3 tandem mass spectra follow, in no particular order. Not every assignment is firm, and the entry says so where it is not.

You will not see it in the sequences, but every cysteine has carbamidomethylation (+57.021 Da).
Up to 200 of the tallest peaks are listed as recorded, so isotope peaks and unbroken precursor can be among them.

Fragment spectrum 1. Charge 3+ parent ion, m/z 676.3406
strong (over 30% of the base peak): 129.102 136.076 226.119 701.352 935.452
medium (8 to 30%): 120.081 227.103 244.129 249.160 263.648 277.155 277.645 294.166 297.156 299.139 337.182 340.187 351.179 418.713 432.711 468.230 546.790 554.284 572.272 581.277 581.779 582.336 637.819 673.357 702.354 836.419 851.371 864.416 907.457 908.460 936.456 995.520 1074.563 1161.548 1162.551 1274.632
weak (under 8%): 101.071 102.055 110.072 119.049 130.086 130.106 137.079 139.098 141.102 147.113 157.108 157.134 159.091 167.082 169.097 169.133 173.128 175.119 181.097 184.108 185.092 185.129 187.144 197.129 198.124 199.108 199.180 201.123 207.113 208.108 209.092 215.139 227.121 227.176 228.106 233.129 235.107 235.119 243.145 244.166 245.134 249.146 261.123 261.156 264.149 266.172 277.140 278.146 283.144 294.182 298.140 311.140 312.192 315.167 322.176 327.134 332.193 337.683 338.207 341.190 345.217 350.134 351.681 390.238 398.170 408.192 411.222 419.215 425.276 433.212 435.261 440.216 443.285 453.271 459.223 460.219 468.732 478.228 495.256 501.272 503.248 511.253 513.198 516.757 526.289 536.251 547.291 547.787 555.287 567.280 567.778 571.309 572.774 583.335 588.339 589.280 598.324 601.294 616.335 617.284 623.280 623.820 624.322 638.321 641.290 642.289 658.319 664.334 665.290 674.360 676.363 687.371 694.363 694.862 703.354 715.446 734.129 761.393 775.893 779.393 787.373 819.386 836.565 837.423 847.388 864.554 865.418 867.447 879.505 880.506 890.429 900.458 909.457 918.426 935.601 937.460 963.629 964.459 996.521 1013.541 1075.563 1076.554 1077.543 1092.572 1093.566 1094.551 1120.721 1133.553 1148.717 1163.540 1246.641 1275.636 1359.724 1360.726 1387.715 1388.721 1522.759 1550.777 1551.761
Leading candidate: not identified

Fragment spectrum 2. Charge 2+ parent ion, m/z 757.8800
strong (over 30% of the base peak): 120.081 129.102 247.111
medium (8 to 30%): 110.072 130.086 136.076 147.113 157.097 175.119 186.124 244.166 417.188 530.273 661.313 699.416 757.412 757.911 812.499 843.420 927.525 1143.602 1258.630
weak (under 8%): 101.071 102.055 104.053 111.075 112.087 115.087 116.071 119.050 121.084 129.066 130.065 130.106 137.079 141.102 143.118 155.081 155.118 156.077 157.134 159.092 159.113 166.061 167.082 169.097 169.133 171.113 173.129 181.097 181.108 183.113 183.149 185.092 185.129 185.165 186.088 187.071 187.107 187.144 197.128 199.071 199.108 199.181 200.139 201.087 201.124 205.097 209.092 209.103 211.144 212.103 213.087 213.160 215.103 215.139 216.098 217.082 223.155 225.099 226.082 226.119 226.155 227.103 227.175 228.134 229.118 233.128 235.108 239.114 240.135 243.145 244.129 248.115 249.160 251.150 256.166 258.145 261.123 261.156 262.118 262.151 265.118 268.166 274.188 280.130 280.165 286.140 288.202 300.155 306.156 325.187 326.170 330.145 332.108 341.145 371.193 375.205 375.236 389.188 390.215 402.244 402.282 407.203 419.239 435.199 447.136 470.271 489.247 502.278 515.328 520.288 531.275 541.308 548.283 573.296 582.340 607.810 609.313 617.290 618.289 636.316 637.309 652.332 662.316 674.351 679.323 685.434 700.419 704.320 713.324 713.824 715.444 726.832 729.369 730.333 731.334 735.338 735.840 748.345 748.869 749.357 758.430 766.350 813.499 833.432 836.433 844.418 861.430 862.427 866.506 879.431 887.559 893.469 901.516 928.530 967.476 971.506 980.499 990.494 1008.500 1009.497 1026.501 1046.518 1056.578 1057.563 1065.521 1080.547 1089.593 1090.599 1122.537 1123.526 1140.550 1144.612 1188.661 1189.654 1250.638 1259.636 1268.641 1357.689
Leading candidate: EPAHLMSLFGGKPM (confidence 0.90)
Calculated monoisotopic mass: 1513.7421 Da
Cleavage: one end was not made by the enzyme
Fragment matches: 247.111: y2 | 375.205: y3 | 489.247: y5 | 636.316: y6 | 836.433: y8 | 967.476: y9 | 609.313: y11 2+ | 227.103: b2 | 435.199: b4 | 548.283: b5 | 679.323: b6 | 766.350: b7 | 879.431: b8 | 1026.501: b9 | 1140.550: b11 | 1268.641: b12 | 209.092: b2-H2O | 280.130: b3-H2O | 417.188: b4-H2O | 530.273: b5-H2O | 661.313: b6-H2O | 748.345: b7-H2O | 861.430: b8-H2O | 1008.500: b9-H2O | 1065.521: b10-H2O | 1122.537: b11-H2O | 1250.638: b12-H2O | 674.351: b13-H2O 2+ | 102.055: a1 | 199.108: a2 | 407.203: a4 | 520.288: a5 | 748.869: precursor-H2O 2+ | 243.145: int(GGK) | 262.118: int(FGG) | 306.156: int(PAH) | 390.215: int(FGGK) | 419.239: int(PAHL) | 637.309: int(PAHLMS) | 104.053: immonium M | 110.072: immonium H | 120.081: immonium F | 111.075: immonium H isotope | 121.084: immonium F isotope | 248.115: y2 isotope | 531.275: b5-H2O isotope | 662.316: b6-H2O isotope | 862.427: b8-H2O isotope | 1009.497: b9-H2O isotope

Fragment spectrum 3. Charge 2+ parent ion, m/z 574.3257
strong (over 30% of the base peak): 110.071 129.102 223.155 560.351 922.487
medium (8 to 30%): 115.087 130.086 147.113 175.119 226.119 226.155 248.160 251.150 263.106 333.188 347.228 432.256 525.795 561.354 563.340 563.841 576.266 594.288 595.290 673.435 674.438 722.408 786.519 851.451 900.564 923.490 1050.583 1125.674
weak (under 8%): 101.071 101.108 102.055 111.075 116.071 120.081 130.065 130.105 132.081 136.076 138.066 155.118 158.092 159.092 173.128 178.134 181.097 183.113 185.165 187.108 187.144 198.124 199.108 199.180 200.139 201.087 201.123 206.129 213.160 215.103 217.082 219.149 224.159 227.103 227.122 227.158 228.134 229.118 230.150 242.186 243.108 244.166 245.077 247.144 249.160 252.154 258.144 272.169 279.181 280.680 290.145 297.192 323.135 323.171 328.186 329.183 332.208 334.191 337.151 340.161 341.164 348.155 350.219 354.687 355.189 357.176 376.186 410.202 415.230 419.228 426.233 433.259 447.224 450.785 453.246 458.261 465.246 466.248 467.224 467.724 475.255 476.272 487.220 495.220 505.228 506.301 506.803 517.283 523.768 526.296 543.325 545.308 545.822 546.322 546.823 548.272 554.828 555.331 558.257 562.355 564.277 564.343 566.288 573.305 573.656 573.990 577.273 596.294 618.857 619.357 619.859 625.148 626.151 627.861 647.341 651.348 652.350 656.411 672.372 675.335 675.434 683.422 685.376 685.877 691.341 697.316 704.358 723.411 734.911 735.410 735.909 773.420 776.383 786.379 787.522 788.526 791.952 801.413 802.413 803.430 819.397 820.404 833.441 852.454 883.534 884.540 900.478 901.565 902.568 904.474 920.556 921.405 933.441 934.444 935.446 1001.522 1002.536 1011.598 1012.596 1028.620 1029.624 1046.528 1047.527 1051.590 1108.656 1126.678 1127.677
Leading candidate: PKAEFVEVTK (confidence 0.90)
Calculated monoisotopic mass: 1146.6285 Da
Cleavage: one end was not made by the enzyme
Fragment matches: 147.113: y1 | 248.160: y2 | 347.228: y3 | 476.272: y4 | 722.408: y6 | 851.451: y7 | 922.487: y8 | 1050.583: y9 | 525.795: y9 2+ | 226.155: b2 | 297.192: b3 | 426.233: b4 | 672.372: b6 | 801.413: b7 | 900.478: b8 | 1001.522: b9 | 129.102: y1-H2O | 130.086: y1-NH3 | 230.150: y2-H2O | 458.261: y4-H2O | 833.441: y7-H2O | 904.474: y8-H2O | 517.283: y9-NH3 2+ | 279.181: b3-H2O | 773.420: a7 | 328.186: int(VEV) | 329.183: int(KAE) | 348.155: int(AEF) | 376.186: int(EFV) | 447.224: int(AEFV) | 475.255: int(FVEV) | 505.228: int(EFVE) | 101.108: immonium K | 102.055: immonium E | 120.081: immonium F | 130.105: y1-H2O isotope | 227.158: b2 isotope | 526.296: y9 2+ isotope | 723.411: y6 isotope | 802.413: b7 isotope | 852.454: y7 isotope | 923.490: y8 isotope | 1051.590: y9 isotope

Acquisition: The study covers Homo sapiens and Mycobacterium tuberculosis H37Rv. Proteolytic enzyme: trypsin. The measurements were made on Q Exactive HF-X.